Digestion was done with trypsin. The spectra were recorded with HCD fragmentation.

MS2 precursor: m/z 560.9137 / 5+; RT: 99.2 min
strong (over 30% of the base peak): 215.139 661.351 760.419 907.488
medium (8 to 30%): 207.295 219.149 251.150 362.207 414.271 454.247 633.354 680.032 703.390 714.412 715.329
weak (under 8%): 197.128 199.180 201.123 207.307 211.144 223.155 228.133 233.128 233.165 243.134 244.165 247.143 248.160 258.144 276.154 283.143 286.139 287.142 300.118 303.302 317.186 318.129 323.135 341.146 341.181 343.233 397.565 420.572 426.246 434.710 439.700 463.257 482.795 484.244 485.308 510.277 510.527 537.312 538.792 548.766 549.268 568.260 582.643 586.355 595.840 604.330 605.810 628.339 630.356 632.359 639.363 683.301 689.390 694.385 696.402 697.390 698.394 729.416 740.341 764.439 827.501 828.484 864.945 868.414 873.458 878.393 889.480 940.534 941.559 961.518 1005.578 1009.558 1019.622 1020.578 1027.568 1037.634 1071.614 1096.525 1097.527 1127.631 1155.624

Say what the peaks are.
414.271: y_4 | 485.308: y_5 +A | 586.355: y_6 +T | 714.412: y_7 +Q | 827.501: y_8 +L | 1037.634: y_10 +PL | 698.394: y_14^2+ | 251.150: b_2 +HL | 243.134: b_4^2+ +PH | 482.795: b_8^2+ | 595.840: b_10^2+ +PE | 397.565: b_10^3+ | 639.363: b_11^2+ +S | 703.390: b_12^2+ +Q | 696.402: y_7-18 | 697.390: y_7-17 | 1019.622: y_10-18 | 689.390: y_14-18^2+ | 630.356: b_11-18^2+ | 694.385: b_12-18^2+ | 873.458: b_16-18^2+ | 223.155: a_2

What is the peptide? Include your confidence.
HLPHLRPLPESQPSSSPLLQTAPGIK, probability 99%

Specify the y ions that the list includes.
y4, y5, y6, y7, y8, y10 and y14.

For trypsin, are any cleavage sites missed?
Zero missed sites.